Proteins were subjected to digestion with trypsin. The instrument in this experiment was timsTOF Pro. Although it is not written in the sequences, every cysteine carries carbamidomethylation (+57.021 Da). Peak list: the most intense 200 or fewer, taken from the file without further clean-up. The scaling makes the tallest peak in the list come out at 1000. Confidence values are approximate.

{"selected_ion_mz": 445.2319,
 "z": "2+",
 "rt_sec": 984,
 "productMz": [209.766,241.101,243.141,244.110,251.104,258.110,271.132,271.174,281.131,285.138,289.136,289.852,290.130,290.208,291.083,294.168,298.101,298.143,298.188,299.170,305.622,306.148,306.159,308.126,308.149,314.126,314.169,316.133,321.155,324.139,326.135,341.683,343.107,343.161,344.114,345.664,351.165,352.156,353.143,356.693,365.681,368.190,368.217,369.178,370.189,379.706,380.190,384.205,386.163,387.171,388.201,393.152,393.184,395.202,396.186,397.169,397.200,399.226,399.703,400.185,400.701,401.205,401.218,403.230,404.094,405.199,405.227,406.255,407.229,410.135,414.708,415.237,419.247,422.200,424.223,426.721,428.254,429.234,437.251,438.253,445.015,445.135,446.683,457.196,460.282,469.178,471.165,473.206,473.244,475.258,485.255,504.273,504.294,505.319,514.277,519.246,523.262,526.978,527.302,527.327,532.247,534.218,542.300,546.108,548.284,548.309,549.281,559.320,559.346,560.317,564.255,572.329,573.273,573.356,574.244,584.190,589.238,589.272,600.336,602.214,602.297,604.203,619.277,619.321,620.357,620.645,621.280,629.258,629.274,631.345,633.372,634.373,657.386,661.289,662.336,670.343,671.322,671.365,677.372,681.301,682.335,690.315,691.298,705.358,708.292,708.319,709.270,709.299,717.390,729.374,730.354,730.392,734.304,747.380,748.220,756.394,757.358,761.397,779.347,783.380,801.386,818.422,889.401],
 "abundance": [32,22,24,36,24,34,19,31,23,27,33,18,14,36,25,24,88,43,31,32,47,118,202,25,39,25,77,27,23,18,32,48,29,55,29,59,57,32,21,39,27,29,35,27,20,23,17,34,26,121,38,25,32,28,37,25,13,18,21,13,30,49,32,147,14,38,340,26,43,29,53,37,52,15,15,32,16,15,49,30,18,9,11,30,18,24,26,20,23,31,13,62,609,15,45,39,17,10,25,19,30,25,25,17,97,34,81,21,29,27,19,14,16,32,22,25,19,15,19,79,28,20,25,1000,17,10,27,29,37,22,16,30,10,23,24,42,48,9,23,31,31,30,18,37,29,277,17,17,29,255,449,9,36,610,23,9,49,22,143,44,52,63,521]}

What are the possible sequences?
AAQDVVMR
Estimated confidence: 99%
Alternatives: -

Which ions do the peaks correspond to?
306.159 -> y2; 405.227 -> y3; 504.294 -> y4; 619.321 -> y5; 747.380 -> y6; 818.422 -> y7; 386.163 -> b4; 388.201 -> y3-NH3; 602.297 -> y5-NH3; 729.374 -> y6-H2O; 730.354 -> y6-NH3; 365.681 -> y6-NH3++; 801.386 -> y7-NH3; 243.141 -> a3; 314.169 -> int DVV; 343.161 -> int QDV